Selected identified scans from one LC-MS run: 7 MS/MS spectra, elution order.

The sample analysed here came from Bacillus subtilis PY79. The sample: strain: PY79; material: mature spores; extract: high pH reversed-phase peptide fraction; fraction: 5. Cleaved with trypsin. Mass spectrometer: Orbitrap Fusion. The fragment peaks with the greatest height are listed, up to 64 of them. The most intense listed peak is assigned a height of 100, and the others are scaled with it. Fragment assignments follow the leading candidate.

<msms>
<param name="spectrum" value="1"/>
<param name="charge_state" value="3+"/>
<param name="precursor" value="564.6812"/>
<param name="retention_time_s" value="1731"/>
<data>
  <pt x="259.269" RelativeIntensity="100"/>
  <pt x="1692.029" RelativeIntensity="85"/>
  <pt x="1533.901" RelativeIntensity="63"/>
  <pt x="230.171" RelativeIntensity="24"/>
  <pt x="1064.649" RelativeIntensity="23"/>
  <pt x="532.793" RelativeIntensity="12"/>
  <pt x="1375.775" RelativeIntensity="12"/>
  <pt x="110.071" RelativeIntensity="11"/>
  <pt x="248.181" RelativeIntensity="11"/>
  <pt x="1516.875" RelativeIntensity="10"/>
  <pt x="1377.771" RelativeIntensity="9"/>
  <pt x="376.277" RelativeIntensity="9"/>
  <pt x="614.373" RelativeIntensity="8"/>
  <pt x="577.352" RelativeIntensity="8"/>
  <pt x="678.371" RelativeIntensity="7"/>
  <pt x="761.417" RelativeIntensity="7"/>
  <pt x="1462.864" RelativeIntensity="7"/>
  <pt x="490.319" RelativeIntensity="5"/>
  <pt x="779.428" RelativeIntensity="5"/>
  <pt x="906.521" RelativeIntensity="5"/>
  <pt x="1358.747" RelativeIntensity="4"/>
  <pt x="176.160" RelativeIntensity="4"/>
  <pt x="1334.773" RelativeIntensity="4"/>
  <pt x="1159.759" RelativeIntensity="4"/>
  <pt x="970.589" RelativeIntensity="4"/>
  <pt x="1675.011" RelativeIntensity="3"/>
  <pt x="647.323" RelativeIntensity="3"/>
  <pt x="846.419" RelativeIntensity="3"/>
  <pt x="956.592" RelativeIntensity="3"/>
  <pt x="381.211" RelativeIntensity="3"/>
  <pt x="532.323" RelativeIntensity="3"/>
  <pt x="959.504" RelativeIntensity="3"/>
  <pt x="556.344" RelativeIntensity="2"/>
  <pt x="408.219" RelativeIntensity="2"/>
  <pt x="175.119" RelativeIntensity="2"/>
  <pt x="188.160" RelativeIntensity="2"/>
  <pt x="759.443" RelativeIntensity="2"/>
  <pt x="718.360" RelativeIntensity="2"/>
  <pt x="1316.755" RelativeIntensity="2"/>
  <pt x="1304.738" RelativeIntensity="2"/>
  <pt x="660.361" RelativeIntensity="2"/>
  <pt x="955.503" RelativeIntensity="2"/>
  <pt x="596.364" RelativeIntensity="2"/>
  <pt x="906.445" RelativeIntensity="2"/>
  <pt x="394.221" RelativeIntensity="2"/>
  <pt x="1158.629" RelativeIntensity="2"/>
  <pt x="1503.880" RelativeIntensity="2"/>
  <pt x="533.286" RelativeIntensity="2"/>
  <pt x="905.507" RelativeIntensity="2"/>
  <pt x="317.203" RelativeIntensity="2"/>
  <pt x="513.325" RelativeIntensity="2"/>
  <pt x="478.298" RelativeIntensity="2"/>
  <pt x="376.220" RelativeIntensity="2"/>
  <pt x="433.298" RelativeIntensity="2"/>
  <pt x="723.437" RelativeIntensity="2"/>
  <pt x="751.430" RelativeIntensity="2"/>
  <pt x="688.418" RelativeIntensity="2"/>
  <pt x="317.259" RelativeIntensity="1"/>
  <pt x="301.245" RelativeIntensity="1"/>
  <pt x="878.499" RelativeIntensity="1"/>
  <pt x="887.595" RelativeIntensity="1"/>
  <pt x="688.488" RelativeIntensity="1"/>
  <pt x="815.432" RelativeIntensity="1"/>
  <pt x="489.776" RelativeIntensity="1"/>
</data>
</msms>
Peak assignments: {"prec+": 1692.029, "whole tag": 230.171, "y1+": 376.277, "y6+": 1159.759, "b4+": 647.323, "b6+": 846.419, "b7+": 959.504, "b5+": 718.360, "b8+": 1316.755, "b1+": 317.203, "y8++": 688.418}
Ranking:
1. [TMT6plex]-SSENAQLK[TMT6plex]K[TMT6plex] | 90%
Theoretical neutral mass: 1691.0186 Da
Precursor mass error: +1.9 ppm
Backbone bonds with an ion: 7 of 8
Protein: Spore crust protein CgeA (cgeA, P42089)

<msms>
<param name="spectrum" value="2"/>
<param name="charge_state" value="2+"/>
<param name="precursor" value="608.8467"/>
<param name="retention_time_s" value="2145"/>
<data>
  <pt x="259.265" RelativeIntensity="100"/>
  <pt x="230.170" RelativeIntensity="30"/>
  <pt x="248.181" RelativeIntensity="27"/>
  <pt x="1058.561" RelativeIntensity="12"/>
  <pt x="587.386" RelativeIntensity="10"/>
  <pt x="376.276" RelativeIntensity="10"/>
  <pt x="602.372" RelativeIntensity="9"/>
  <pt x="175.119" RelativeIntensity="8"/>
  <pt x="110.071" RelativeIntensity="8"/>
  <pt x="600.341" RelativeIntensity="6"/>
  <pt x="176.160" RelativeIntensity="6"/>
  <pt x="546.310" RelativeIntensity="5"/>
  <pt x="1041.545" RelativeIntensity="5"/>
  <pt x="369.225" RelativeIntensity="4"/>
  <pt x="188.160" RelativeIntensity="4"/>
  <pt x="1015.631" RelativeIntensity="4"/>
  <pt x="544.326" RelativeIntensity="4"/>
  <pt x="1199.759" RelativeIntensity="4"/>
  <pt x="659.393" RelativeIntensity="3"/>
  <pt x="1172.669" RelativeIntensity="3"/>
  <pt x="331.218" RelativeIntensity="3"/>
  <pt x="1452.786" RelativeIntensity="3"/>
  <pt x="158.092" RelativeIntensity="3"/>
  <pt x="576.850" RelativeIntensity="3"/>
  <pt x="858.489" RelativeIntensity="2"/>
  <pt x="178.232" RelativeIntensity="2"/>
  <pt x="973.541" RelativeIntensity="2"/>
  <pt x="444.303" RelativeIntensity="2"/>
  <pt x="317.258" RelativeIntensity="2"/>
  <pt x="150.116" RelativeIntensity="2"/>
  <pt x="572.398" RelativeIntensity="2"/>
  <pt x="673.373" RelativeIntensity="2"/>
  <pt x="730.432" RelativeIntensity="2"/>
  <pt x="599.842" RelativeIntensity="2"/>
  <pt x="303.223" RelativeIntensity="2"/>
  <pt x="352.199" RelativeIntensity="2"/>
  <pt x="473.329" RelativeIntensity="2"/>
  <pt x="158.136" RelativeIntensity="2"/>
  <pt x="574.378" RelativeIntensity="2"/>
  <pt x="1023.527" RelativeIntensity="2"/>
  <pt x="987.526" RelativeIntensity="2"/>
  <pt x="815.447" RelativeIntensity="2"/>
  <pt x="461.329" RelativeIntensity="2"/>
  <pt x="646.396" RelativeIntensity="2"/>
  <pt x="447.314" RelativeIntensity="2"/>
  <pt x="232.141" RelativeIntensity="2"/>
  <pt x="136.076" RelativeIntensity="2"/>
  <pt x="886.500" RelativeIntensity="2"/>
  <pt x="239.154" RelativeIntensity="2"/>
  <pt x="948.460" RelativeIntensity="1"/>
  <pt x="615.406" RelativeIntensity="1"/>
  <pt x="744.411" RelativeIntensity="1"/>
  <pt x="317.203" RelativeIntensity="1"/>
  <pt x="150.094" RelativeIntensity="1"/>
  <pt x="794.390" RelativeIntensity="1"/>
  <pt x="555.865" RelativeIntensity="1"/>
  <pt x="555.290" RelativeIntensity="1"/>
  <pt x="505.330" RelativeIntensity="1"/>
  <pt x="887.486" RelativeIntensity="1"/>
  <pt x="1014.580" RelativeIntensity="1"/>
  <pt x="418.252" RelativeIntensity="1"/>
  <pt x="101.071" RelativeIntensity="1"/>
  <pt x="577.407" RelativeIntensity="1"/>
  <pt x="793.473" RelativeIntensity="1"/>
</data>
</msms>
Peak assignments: {"whole tag": 230.170, "y1+": 175.119, "b4+": 544.326, "b1+": 331.218, "y1-NH3+": 158.092, "b5+": 673.373, "prec-H2O++": 599.842, "a1+": 303.223, "b7+": 815.447, "y2+": 232.141, "b6+": 744.411}
Ranking:
1. [TMT6plex]-TGGVEAAIGGR | 90%
Theoretical neutral mass: 1215.6774 Da
Precursor mass error: +1.2 ppm
Backbone bonds with an ion: 7 of 10
Protein: Penicillin-binding protein 1F (pbpF, P38050)

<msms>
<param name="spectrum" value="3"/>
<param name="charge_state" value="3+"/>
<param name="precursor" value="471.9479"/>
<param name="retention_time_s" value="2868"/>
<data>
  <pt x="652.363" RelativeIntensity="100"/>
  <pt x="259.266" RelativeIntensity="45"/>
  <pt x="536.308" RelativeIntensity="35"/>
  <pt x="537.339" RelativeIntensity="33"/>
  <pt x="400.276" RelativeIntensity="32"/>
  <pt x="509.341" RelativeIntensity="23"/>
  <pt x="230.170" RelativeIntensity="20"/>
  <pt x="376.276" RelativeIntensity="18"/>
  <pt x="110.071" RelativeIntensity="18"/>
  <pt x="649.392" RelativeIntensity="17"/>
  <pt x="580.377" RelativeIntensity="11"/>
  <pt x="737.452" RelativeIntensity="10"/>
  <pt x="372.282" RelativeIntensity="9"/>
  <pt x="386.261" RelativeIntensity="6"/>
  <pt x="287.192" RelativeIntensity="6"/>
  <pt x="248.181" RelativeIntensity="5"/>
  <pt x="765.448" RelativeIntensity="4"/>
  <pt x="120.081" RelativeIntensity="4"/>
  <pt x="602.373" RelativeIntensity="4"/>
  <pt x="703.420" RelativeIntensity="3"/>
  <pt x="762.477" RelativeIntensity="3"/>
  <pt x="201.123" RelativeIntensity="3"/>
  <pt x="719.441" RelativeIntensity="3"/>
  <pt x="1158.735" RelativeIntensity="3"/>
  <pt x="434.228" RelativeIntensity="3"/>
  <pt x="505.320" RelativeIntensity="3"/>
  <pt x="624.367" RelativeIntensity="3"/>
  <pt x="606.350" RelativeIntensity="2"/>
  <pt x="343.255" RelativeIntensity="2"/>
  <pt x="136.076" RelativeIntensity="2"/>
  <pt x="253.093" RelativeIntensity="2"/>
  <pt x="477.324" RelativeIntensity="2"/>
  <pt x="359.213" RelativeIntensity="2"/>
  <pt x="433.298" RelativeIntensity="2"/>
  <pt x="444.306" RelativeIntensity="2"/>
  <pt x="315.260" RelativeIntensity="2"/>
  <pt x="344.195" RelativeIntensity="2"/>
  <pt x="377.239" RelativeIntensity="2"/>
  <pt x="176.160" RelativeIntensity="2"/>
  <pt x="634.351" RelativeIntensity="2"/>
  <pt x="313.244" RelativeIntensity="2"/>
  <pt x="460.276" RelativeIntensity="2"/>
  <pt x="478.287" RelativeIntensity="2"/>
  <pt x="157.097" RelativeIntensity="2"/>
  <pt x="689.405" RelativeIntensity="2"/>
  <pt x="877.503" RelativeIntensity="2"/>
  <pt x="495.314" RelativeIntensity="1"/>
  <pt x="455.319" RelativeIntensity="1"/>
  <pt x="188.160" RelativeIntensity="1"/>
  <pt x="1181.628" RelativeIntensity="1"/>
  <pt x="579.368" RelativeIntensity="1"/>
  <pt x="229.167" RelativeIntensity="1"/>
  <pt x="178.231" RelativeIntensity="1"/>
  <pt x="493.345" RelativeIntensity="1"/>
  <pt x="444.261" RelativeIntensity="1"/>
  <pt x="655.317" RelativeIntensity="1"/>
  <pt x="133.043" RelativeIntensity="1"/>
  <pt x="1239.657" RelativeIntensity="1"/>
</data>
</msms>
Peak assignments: {"b4+": 652.363, "y2+": 536.308, "b3+": 537.339, "b2+": 400.276, "a3+": 509.341, "whole tag": 230.170, "y1+": 376.276, "immonium H": 110.071, "y3+": 649.392, "a5+": 737.452, "a2+": 372.282, "b1+": 287.192, "b5+": 765.448, "y4+": 762.477, "a4+": 624.367, "internal HD": 253.093, "b4-H2O+": 634.351, "y5+": 877.503, "immonium C(cam)": 133.043}
Ranking:
1. [TMT6plex]-GLHDIIC[Carbamidomethyl]K[TMT6plex] | 99%
Theoretical neutral mass: 1412.8216 Da
Precursor mass error: +0.2 ppm
Backbone bonds with an ion: 7 of 7
Protein: Uncharacterized protein YxaI (yxaI, P42108)

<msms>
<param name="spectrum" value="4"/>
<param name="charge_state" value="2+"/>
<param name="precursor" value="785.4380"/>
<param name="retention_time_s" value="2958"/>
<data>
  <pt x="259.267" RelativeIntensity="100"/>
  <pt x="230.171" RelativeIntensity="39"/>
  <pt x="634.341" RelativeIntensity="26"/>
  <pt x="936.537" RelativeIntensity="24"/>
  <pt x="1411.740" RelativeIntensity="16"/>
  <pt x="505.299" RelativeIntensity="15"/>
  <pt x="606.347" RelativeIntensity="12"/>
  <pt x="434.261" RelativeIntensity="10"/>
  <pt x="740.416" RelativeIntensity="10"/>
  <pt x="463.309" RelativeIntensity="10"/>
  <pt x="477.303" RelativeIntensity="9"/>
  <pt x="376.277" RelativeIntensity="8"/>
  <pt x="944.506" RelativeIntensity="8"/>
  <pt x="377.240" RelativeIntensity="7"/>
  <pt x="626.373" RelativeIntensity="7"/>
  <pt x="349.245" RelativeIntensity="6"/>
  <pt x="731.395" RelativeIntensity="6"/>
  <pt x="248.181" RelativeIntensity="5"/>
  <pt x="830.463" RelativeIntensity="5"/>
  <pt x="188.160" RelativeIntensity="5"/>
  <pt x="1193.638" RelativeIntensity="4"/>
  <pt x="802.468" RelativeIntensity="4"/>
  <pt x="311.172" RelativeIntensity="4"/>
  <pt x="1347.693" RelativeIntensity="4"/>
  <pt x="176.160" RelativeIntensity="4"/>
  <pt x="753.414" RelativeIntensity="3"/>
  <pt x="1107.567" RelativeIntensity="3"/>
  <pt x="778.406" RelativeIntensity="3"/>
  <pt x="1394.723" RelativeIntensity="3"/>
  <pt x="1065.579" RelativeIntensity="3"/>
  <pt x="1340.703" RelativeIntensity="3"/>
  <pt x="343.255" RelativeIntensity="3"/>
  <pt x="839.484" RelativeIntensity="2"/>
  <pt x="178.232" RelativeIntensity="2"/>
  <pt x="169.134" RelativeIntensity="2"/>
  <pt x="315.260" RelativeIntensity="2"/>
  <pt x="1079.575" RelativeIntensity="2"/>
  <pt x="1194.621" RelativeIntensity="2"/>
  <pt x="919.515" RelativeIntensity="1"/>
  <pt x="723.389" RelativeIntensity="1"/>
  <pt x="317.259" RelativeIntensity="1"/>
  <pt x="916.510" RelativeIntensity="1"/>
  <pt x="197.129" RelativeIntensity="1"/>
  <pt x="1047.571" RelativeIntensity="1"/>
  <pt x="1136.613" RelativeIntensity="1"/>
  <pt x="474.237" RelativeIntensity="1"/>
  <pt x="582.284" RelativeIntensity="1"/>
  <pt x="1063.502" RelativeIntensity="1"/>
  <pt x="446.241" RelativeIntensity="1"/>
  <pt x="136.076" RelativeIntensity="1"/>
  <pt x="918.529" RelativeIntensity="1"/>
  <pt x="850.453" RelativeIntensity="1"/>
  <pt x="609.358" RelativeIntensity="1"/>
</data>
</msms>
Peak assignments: {"whole tag": 230.171, "b4+": 634.341, "y6+": 936.537, "b3+": 505.299, "a4+": 606.347, "b2+": 434.261, "y4+": 740.416, "y2+": 463.309, "a3+": 477.303, "y1+": 376.277, "b7+": 944.506, "b1+": 377.240, "y3+": 626.373, "a1+": 349.245, "b5+": 731.395, "b6+": 830.463, "y9+": 1193.638, "a6+": 802.468, "internal PVN": 311.172, "b8+": 1107.567, "y7+": 1065.579, "y5+": 839.484, "internal PV-CO": 169.134, "a8+": 1079.575, "y6-NH3+": 919.515, "y4-NH3+": 723.389, "a7+": 916.510, "internal PV": 197.129, "y7-H2O+": 1047.571, "y8+": 1136.613, "internal PVNY": 474.237, "immonium Y": 136.076, "y6-H2O+": 918.529}
Ranking:
1. [TMT6plex]-FGAEPVNYSK[TMT6plex] | 99%
Theoretical neutral mass: 1568.8604 Da
Precursor mass error: +0.6 ppm
Backbone bonds with an ion: 9 of 9
Protein: Aerobic glycerol-3-phosphate dehydrogenase (glpD, P18158)

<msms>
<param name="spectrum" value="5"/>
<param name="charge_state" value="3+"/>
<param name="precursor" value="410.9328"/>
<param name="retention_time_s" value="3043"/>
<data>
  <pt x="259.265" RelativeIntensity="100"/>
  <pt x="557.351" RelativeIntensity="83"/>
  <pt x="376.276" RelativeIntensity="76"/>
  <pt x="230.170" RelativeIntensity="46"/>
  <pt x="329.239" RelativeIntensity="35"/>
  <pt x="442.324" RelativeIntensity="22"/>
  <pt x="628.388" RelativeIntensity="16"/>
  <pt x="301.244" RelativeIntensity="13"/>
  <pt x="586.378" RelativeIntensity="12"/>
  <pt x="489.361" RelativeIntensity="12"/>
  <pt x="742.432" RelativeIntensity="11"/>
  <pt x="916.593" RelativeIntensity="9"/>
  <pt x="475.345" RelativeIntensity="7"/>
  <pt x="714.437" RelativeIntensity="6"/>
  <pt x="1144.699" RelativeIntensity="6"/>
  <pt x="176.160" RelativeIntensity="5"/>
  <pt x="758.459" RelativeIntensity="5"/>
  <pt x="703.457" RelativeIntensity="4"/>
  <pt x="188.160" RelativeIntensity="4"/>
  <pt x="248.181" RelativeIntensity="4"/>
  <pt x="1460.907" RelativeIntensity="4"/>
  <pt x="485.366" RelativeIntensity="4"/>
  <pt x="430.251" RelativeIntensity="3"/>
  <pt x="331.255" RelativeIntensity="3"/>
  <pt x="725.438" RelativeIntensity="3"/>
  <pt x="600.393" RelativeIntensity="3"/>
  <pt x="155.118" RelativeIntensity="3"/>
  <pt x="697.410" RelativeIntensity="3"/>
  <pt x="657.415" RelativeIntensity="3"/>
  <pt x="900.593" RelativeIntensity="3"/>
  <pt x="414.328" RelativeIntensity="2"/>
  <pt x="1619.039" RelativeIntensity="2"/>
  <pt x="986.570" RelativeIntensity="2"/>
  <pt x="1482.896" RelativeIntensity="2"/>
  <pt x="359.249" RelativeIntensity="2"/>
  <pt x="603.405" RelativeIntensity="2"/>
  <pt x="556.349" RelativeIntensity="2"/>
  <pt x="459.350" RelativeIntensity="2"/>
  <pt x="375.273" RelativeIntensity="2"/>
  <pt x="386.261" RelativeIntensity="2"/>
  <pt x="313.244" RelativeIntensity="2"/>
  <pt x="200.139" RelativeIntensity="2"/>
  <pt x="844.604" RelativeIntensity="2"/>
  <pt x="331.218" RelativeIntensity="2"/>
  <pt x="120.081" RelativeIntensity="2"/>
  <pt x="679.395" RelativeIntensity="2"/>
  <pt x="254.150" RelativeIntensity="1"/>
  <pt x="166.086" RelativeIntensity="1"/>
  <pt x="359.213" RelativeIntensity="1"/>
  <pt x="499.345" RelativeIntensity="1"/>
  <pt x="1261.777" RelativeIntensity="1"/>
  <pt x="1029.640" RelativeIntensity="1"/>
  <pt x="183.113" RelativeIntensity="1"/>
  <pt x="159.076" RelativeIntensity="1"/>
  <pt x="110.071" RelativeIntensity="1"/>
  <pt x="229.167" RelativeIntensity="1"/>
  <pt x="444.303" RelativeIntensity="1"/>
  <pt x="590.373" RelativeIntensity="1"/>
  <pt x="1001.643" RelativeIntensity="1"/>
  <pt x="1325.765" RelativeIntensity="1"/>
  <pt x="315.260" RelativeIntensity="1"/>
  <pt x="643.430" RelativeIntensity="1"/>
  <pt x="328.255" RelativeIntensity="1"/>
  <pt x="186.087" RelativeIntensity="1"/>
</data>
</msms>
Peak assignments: {"b3+": 557.351, "y1+": 376.276, "whole tag": 230.170, "b1+": 329.239, "b2+": 442.324, "b4+": 628.388, "a1+": 301.244, "y3-NH3+": 586.378, "y2+": 489.361, "b5+": 742.432, "a5+": 714.437, "a4+": 600.393, "y4-NH3+": 657.415, "a2+": 414.328, "y1-NH3+": 359.249, "y3+": 603.405, "internal AN": 186.087}
Ranking:
1. [TMT6plex]-VLDANIK[TMT6plex] | 99%
Theoretical neutral mass: 1229.7749 Da
Precursor mass error: +1.3 ppm
Backbone bonds with an ion: 6 of 6
Protein: NADH dehydrogenase (ahpF, P42974)

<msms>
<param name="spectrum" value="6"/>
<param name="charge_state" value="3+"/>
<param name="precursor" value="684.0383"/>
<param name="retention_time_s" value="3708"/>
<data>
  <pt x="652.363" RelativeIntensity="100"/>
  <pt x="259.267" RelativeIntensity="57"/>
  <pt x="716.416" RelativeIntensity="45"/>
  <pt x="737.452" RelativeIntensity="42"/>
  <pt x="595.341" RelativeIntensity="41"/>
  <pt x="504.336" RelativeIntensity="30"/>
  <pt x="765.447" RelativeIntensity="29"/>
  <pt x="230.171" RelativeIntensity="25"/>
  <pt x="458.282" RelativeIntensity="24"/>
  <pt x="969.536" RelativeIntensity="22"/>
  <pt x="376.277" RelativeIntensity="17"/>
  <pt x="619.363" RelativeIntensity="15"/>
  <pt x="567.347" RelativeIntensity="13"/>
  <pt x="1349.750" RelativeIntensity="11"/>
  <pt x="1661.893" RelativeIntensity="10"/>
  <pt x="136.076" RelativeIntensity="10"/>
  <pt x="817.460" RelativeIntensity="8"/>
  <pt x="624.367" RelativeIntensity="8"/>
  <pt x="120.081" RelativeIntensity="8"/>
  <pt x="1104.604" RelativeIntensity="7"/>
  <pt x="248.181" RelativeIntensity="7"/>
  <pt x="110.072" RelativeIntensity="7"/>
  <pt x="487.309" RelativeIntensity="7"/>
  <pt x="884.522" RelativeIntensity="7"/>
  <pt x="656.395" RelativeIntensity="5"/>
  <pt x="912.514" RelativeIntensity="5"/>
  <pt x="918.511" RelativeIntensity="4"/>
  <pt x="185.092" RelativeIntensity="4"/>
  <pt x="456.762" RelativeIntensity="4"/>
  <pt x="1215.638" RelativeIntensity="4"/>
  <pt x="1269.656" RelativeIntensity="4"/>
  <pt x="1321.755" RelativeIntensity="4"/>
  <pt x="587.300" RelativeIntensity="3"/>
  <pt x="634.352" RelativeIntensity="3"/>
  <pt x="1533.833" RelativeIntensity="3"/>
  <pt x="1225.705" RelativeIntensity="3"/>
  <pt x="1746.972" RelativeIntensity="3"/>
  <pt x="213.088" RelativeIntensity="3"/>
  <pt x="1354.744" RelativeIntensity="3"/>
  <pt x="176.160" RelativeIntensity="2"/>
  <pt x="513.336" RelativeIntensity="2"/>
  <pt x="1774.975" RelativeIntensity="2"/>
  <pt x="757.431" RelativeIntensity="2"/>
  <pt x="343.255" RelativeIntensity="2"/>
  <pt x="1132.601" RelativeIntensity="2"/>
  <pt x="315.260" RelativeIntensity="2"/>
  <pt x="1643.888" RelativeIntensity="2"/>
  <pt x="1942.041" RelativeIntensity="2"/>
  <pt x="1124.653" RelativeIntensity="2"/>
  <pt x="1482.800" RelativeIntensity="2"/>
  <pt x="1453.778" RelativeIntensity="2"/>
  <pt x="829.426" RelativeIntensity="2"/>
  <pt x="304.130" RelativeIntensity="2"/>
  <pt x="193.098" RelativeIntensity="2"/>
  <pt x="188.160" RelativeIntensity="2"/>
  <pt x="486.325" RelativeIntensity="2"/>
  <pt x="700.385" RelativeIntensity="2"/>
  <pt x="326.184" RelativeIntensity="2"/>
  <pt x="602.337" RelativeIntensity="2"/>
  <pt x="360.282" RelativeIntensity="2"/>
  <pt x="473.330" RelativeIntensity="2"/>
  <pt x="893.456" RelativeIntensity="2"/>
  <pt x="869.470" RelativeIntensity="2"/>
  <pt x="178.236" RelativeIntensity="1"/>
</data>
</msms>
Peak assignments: {"b4+": 652.363, "y4+": 716.416, "a5+": 737.452, "b3+": 595.341, "y2+": 504.336, "b5+": 765.447, "whole tag": 230.171, "b2+": 458.282, "b7+": 969.536, "y1+": 376.277, "y3+": 619.363, "a3+": 567.347, "immonium Y": 136.076, "y5+": 817.460, "a4+": 624.367, "immonium F": 120.081, "a8+": 1104.604, "immonium H": 110.072, "y2-NH3+": 487.309, "a6+": 884.522, "b6+": 912.514, "y6+": 918.511, "internal PD-CO": 185.092, "b6++": 456.762, "b9-H2O+": 1215.638, "b4-H2O+": 634.352, "internal PD": 213.088, "b1+": 343.255, "b8+": 1132.601, "a1+": 315.260, "y2-H2O+": 486.325, "y3-NH3+": 602.337}
Ranking:
1. [TMT6plex]-LDHGIFGYTTPDQK[TMT6plex] | 99%
Theoretical neutral mass: 2049.0937 Da
Precursor mass error: -0.3 ppm
Backbone bonds with an ion: 13 of 13
Protein: Cystathionine beta-lyase PatB (patB, Q08432)

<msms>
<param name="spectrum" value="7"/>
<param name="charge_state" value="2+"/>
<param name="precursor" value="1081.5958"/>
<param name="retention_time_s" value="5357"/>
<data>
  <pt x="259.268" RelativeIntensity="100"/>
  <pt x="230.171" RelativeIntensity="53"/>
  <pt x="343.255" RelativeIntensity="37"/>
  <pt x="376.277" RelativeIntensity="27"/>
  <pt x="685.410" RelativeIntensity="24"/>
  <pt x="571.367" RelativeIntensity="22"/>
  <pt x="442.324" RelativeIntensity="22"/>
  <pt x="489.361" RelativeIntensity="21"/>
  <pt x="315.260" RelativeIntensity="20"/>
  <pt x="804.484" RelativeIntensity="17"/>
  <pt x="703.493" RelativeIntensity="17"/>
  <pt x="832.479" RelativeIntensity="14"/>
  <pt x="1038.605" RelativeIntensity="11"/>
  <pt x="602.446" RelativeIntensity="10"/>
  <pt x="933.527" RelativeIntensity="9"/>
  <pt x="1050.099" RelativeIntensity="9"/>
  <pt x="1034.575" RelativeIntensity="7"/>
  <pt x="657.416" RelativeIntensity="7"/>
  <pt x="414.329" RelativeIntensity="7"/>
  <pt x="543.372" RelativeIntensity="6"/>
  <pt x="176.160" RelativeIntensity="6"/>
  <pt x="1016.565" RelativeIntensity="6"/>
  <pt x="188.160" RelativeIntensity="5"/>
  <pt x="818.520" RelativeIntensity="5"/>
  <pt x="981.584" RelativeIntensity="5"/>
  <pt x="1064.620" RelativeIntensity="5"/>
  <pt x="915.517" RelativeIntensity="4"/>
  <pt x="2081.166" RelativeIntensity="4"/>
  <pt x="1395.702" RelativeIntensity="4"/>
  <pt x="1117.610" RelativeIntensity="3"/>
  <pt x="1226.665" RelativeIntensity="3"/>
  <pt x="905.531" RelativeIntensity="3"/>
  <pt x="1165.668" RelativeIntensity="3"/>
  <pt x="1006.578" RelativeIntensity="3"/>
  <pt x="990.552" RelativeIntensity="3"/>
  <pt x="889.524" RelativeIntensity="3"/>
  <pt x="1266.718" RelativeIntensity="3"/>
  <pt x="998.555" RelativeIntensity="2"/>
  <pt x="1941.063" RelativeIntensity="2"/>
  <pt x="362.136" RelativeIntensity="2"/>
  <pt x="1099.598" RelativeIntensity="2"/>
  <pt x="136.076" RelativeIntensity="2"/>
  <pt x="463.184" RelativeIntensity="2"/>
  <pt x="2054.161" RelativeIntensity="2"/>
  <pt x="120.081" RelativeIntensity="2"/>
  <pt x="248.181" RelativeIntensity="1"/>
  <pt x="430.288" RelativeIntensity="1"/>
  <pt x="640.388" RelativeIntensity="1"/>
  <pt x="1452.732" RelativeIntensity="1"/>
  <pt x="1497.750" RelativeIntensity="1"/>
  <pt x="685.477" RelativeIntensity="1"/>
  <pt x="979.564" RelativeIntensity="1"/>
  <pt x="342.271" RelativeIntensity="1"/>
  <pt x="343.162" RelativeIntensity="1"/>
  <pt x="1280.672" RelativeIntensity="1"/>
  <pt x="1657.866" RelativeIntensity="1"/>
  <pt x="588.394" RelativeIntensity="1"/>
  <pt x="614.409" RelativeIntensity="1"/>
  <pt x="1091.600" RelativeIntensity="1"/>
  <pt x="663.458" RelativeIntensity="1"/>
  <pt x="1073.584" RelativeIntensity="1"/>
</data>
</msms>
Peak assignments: {"whole tag": 230.171, "b1+": 343.255, "y1+": 376.277, "b4+": 685.410, "b3+": 571.367, "b2+": 442.324, "y2+": 489.361, "a1+": 315.260, "a5+": 804.484, "y4+": 703.493, "b5+": 832.479, "y3+": 602.446, "b6+": 933.527, "b7+": 1034.575, "a4+": 657.416, "a2+": 414.329, "a3+": 543.372, "b7-H2O+": 1016.565, "y5+": 818.520, "y6+": 981.584, "y7-CH4SO+": 1064.620, "b6-H2O+": 915.517, "b10-CH4SO+": 1395.702, "b8-CH4SO+": 1117.610, "a6+": 905.531, "y8-CH4SO+": 1165.668, "a7+": 1006.578, "y9-CH4SO+": 1266.718, "immonium Y": 136.076, "immonium F": 120.081, "y4-H2O+": 685.477, "internal VEN": 343.162, "b9-CH4SO+": 1280.672}
Ranking:
1. [TMT6plex]-LVENFTTM[Oxidation]YDTILK[TMT6plex] | 99%
Theoretical neutral mass: 2161.1746 Da
Precursor mass error: +1.1 ppm
Backbone bonds with an ion: 13 of 13
Protein: Large ribosomal subunit protein uL1 (rplA, Q06797)